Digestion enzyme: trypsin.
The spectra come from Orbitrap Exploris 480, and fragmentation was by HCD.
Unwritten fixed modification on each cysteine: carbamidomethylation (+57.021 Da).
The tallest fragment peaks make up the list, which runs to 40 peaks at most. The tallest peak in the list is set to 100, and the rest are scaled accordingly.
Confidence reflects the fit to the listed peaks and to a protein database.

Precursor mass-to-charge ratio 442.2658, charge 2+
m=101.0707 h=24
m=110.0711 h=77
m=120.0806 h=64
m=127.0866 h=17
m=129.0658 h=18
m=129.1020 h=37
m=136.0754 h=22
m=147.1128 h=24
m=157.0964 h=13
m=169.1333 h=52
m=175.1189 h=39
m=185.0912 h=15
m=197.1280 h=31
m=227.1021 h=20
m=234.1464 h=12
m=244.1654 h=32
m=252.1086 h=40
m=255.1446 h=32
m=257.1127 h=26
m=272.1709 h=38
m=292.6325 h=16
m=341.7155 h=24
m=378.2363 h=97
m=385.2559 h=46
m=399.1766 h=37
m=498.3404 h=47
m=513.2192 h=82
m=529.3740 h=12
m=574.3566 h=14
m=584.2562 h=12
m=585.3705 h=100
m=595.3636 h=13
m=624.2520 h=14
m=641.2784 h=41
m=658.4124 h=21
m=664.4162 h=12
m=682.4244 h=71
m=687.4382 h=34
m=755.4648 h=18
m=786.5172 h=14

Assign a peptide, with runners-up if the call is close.
GAPEIVLGK, probability 0.99

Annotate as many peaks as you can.
* 101.0707 = a2
* 129.0658 = b2
* 129.1020 = y1-H2O
* 147.1128 = y1
* 378.2363 = y7²⁺
* 529.3740 = y5
* 658.4124 = y6
* 755.4648 = y7
Probably mixed in: HNFNAGPSILPR (3+, m/z 441.57): y1 175.1189, b2 252.1086, y2 272.1709, y3 385.2559, b3 399.1766, y4 498.3404, b4 513.2192, b5 584.2562, y5 585.3705, b6 641.2784, y6 682.4244